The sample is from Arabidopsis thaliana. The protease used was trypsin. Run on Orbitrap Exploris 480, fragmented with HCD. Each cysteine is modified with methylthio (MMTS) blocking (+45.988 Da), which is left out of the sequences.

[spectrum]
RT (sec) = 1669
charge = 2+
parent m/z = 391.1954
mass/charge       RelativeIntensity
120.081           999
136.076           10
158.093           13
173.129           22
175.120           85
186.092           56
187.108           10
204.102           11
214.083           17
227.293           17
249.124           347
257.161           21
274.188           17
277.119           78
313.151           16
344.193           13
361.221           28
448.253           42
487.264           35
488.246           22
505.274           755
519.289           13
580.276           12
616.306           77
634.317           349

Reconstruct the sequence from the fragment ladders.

At charge 2+, a precursor m/z of 391.1954 gives a neutral mass of 780.376 Da.

The y ladder begins at 19.018 (water plus a proton) and is read from the C-terminus:
y1 175.120: +156.102 = R
y2 274.188: +99.068 = V
y3 361.221: +87.033 = S
y4 448.253: +87.032 = S
y5 505.274: +57.021 = G
y6 634.317: +129.043 = E
From the last y ion to the intact peptide (MH+): 147.07 = F

Match = FEGSSVR, mass (calc.) = 780.377 Da.

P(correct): 99%
Ion assignments: y1 at 175.12; y2 at 274.19; y3 at 361.22; y4 at 448.25; y5 at 505.27; y6 at 634.32; b2 at 277.12; y1-NH3 at 158.09; y2-NH3 at 257.16; y3-NH3 at 344.19; y5-H2O at 487.26; y5-NH3 at 488.25; y6-H2O at 616.31; a2 at 249.12; SV internal at 187.11; F immonium at 120.08